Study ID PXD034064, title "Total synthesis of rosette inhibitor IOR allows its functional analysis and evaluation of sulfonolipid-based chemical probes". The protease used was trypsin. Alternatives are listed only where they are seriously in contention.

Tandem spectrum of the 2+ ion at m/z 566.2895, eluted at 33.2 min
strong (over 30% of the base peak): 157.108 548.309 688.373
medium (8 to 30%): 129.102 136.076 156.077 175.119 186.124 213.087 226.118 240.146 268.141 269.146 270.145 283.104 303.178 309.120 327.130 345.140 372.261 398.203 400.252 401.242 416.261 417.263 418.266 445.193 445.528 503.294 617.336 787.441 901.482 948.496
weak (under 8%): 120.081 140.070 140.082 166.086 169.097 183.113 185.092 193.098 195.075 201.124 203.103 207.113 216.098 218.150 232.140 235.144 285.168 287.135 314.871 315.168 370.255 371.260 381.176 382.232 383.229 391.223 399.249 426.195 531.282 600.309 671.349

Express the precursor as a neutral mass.
1130.564 Da; that is (m/z − 1.00728) times 2.

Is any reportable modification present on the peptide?
The answer is no.

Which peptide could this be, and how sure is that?
ETNVANSLAGR
Confidence: very strong, 99%

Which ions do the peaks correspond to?
688.373 = y7, 157.108 = y1-H2O, 617.336 = y6, 327.130 = b3-H2O, 175.119 = y1, 901.482 = y9, 213.087 = b2-H2O, 416.261 = y4, 787.441 = y8, 503.294 = y5, 345.140 = b3, 303.178 = y3, 232.140 = y2, 285.168 = y3-H2O, 671.349 = y7-NH3, 600.309 = y6-NH3, 426.195 = b4-H2O, 203.103 = a2, 315.168 = int. TNV

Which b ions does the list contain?
b3.

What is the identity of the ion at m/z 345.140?
The peak at m/z 345.140 comes from b3, that is, the first 3 residues (ETN), charge 1+.